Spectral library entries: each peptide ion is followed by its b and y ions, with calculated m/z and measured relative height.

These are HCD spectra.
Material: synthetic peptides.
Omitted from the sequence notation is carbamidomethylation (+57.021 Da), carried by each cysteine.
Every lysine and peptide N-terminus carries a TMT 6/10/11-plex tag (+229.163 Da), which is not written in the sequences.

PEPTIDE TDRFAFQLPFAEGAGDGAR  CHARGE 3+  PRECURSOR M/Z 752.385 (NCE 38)
303.18 / 999 y3
548.29 / 639 b7(2+)
1047.49 / 529 y11
175.12 / 370 y1
603.28 / 340 y7
950.43 / 280 y10
1095.58 / 210 b7
604.83 / 180 b8(2+)
446.24 / 150 b2
967.52 / 150 b6
484.26 / 130 b6(2+)
301.68 / 120 b3(2+)
653.36 / 100 b9(2+)
726.90 / 90 b10(2+)
410.73 / 70 b5(2+)
475.23 / 70 y5
1208.66 / 70 b8
546.26 / 50 y6
762.41 / 50 b11(2+)
820.45 / 50 b5
1160.57 / 50 y12
331.22 / 40 b1
602.35 / 40 b3
246.16 / 30 y2
375.21 / 30 b4(2+)
418.20 / 30 y4
826.94 / 30 b12(2+)
855.45 / 30 b13(2+)
905.46 / 30 y17(2+)
749.41 / 20 b4
1005.50 / 20 b17(2+)
1435.70 / 20 y14
402.19 / 10 y9(2+)
524.25 / 10 y11(2+)
976.99 / 10 b16(2+)
1288.63 / 10 y13
1506.73 / 10 y15
1653.80 / 10 y16

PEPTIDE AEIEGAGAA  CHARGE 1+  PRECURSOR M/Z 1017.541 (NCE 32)
430.25 / 999 b2
672.38 / 809 b4
543.33 / 539 b3
729.40 / 529 b5
800.44 / 529 b6
857.46 / 450 b7
928.49 / 390 b8
301.21 / 250 b1
475.21 / 20 y6
218.11 / 10 y3

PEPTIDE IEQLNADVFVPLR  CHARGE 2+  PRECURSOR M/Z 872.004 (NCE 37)
730.46 / 999 y6
1013.55 / 779 b7
472.30 / 529 b2
600.36 / 500 b3
175.12 / 470 y1
385.26 / 450 y3
343.25 / 410 b1
1400.75 / 320 y12
1112.61 / 300 b8
713.44 / 270 b4
1259.68 / 230 b9
1030.57 / 200 y9
1271.71 / 190 y11
827.48 / 180 b5
1143.65 / 140 y10
898.52 / 110 b6
916.53 / 110 y8
1358.75 / 110 b10
484.32 / 100 y4
631.39 / 90 y5
845.49 / 80 y7
288.20 / 30 y2

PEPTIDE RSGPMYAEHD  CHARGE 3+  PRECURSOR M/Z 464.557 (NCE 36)
561.28 / 999 b8(2+)
496.76 / 619 b7(2+)
461.24 / 440 b6(2+)
271.10 / 300 y2
379.71 / 170 b5(2+)
758.42 / 60 b5
921.48 / 50 b6
634.25 / 40 y5
992.52 / 40 b7
193.64 / 30 b1(2+)
265.67 / 30 b3(2+)
314.19 / 30 b4(2+)
400.15 / 30 y3
471.18 / 30 y4
134.04 / 20 y1
765.29 / 20 y6
237.16 / 10 b2(2+)
386.27 / 10 b1

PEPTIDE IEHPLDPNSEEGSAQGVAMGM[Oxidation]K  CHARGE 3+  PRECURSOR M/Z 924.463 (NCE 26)
934.52 / 999 b6
782.41 / 949 y5
938.50 / 669 y7
917.44 / 629 b15(2+)
945.96 / 609 b16(2+)
580.33 / 579 y3
995.49 / 579 b17(2+)
711.37 / 470 y4
919.43 / 470 y16(2+)
609.36 / 440 b3
853.42 / 400 b14(2+)
1031.01 / 390 b18(2+)
745.87 / 370 b11(2+)
817.90 / 350 b13(2+)
376.28 / 310 y1
1066.56 / 280 y8
881.48 / 260 y6
681.35 / 230 b10(2+)
774.38 / 230 b12(2+)
467.76 / 200 b6(2+)
819.49 / 190 b5
1281.65 / 160 y11
1096.53 / 150 b19(2+)
1361.69 / 100 b10
616.83 / 90 b9(2+)
1490.73 / 90 b11
472.30 / 80 b2
343.25 / 70 b1
523.31 / 60 y2
533.78 / 60 y8(2+)

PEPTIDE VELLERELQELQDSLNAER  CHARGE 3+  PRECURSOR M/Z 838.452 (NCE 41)
689.36 / 999 y6
175.12 / 929 y1
458.28 / 549 b2
571.37 / 549 b3
684.45 / 450 b4
734.91 / 430 b10(2+)
913.00 / 340 b13(2+)
813.49 / 290 b5
329.24 / 260 b1
1045.53 / 250 y9
670.39 / 210 b9(2+)
804.38 / 180 y7
791.46 / 160 b11(2+)
932.44 / 150 y8
1174.57 / 120 y10
855.49 / 110 b12(2+)
304.16 / 100 y2
375.20 / 100 y3
489.24 / 100 y4
602.33 / 90 y5
606.36 / 90 b8(2+)
1028.54 / 90 y17(2+)
485.30 / 80 b6(2+)
1302.63 / 80 y11
1415.71 / 80 y12
549.82 / 70 b7(2+)
956.51 / 70 b14(2+)
850.93 / 50 y14(2+)
1544.76 / 50 y13
1093.06 / 40 y18(2+)
1170.12 / 40 b18(2+)
1468.82 / 30 b10
972.00 / 20 y16(2+)
1070.08 / 20 b16(2+)
1339.78 / 20 b9

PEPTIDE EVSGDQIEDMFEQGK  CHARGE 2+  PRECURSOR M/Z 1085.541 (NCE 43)
359.21 / 999 b1
717.36 / 719 b5
845.42 / 380 b6
458.28 / 360 b2
433.30 / 340 y2
1202.57 / 220 b9
545.31 / 210 b3
561.36 / 210 y3
376.28 / 190 y1
968.51 / 120 y6
690.40 / 110 y4
837.47 / 90 y5
958.50 / 80 b7
602.33 / 70 b4
1087.55 / 50 b8
1333.61 / 40 b10

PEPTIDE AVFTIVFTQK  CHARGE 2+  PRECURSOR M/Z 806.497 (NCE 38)
301.21 / 999 b1
400.28 / 940 b2
648.39 / 799 b4
376.28 / 646 y1
752.45 / 623 y4
761.48 / 576 b5
547.34 / 552 b3
605.38 / 494 y3
860.54 / 494 b6
851.52 / 458 y5
504.33 / 364 y2
1212.72 / 212 y8
1065.65 / 200 y7
964.60 / 176 y6
1007.61 / 165 b7
1108.66 / 94 b8
1311.79 / 82 y9

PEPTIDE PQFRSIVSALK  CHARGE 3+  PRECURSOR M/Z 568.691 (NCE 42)
376.28 / 999 y1
647.43 / 719 y4
560.40 / 470 y3
489.36 / 440 y2
455.28 / 250 b2
746.50 / 230 y5
379.73 / 210 b4(2+)
572.84 / 190 b8(2+)
608.36 / 170 b9(2+)
423.25 / 130 b5(2+)
946.61 / 120 y7
602.35 / 110 b3
859.58 / 80 y6
664.90 / 70 b10(2+)
479.79 / 60 b6(2+)
529.32 / 60 b7(2+)
625.40 / 60 y9(2+)
1215.70 / 60 b9
758.45 / 40 b4
958.57 / 40 b6
1144.67 / 40 b8

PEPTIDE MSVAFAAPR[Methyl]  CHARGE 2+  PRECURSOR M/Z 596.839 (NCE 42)
618.35 / 999 b4
765.42 / 659 b5
448.24 / 430 b2
547.31 / 410 b3
836.45 / 410 b6
189.13 / 330 y1
361.21 / 310 b1
286.19 / 210 y2
832.47 / 200 y8
907.49 / 150 b7
646.37 / 140 y6
428.26 / 100 y4
575.33 / 90 y5
357.22 / 70 y3
745.44 / 60 y7

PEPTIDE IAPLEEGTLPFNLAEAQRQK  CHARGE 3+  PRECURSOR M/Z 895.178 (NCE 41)
343.25 / 999 b1
414.29 / 849 b2
765.93 / 320 y11(2+)
753.47 / 300 b5
624.43 / 260 b4
376.28 / 240 y1
1530.86 / 220 y11
859.53 / 170 y5
1040.58 / 150 b8
504.33 / 140 y2
1059.61 / 130 y7
939.53 / 110 b7
430.27 / 100 y5(2+)
882.51 / 90 b6
1153.67 / 80 b9
901.51 / 70 y14(2+)
822.48 / 60 y12(2+)
988.57 / 60 y6
1172.69 / 60 y8
1286.74 / 60 y9
511.34 / 50 b3
643.87 / 50 y9(2+)
660.44 / 50 y3
1433.81 / 40 y10
788.49 / 30 y4
966.03 / 20 y15(2+)
1030.55 / 20 y16(2+)
1643.94 / 20 y12

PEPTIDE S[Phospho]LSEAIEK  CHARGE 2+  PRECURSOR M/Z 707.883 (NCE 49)
376.28 / 999 y1
505.32 / 669 y2
397.17 / 220 b1
689.44 / 210 y4
905.51 / 60 y6
726.33 / 30 b4

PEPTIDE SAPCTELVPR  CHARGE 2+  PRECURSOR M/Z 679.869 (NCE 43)
875.41 / 999 b6
317.20 / 969 b1
388.24 / 969 b2
272.17 / 829 y2
484.32 / 519 y4
175.12 / 490 y1
971.50 / 360 y8
988.50 / 290 b7
746.37 / 230 b5
645.32 / 220 b4
371.24 / 200 y3
1042.54 / 170 y9
874.45 / 110 y7
613.37 / 80 y5
714.41 / 70 y6